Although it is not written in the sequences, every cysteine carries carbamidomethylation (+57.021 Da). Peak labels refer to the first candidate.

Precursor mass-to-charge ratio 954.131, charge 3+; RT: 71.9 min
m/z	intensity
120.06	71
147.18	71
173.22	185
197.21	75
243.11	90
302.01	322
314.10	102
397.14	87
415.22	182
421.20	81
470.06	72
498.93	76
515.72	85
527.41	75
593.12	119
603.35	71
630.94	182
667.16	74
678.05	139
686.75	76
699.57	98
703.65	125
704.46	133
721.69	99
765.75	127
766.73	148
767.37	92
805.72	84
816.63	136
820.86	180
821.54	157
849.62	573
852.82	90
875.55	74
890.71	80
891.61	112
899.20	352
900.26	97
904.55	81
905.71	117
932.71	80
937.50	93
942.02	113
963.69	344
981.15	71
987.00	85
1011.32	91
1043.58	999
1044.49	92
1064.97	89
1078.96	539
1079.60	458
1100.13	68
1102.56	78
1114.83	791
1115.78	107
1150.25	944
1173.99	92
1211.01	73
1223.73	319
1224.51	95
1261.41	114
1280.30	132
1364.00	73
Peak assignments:
| m/z | ion |
|---|---|
| 821.54 | y7 |
| 630.94 | y11(2+) |
| 849.62 | y16(2+) |
| 899.20 | y17(2+) |
| 963.69 | y18(2+) |
| 1043.58 | y19(2+) |
| 1078.96 | y20(2+) |
| 1114.83 | y21(2+) |
| 1150.25 | y22(2+) |
| 767.37 | y22(3+) |
| 1223.73 | y23(2+) |
| 1280.30 | y24(2+) |
| 173.22 | b2 |
| 302.01 | b3 |
| 415.22 | b4 |
| 704.46 | b7 |
| 765.75 | b15(2+) |
| 397.14 | b4-H2O |
| 120.06 | imm. F |
Proposed peptide: TAELFAAACEVGPVLAGRPESEQAACR (confidence 0.99)
Modified residues: only the fixed ones
Molecular formula: C120H194N36O41S2
Monoisotopic mass: 2859.3644 Da
Matched intensity: 59%
Neutral mass: 2859.371 Da

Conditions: Source species: Methylorubrum extorquens PA1. The sample: strain: PA1; material: bacterial cells. The peptides come from proteins digested with trypsin. Recorded with HCD fragmentation (instrument: Orbitrap Fusion). Low-resolution MS/MS; allow 0.5 m/z on fragment masses.